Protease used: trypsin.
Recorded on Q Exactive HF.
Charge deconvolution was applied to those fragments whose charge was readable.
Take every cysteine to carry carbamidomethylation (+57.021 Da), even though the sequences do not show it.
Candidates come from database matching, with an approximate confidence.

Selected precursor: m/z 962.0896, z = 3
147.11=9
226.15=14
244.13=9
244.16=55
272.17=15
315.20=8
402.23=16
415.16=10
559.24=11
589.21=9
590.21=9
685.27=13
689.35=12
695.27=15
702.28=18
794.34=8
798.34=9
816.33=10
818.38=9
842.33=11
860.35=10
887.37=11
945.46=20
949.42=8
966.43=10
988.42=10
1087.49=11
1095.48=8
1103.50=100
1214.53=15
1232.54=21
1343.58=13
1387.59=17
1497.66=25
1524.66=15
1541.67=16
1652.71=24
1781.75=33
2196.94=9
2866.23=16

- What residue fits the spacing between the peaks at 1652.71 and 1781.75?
  Between the peaks lies a gap of 129.04, matching glutamate (E), for which the residue mass is 129.04.

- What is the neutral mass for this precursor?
  With 1.00728 as the proton mass, (m/z − 1.00728) × 3 = 2883.247 Da.

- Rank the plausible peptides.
    KDEGEGAEATVGAGDHQEPGMETGESAPK [99%]

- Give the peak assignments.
  147.11 → y1
226.15 → y2-H2O
244.13 → b2
244.16 → y2
315.20 → y3
402.23 → y4
415.16 → internal EPGM
559.24 → b5
689.35 → y7
816.33 → b8
818.38 → y8
887.37 → b9
949.42 → y9
988.42 → b10
1087.49 → b11
1103.50 → y11
1214.53 → y12-H2O
1232.54 → y12
1343.58 → y13-NH3
1387.59 → b15
1497.66 → y14
1524.66 → b16
1652.71 → b17
1781.75 → b18

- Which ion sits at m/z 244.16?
  Peak m/z 244.16 -> y2: the last 2 residues (PK), charge 1+.

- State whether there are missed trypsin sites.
  1, C-terminal to K1.

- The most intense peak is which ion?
  mz=1103.50; ion=y11; description=the last 11 residues (PGMETGESAPK), charge 1+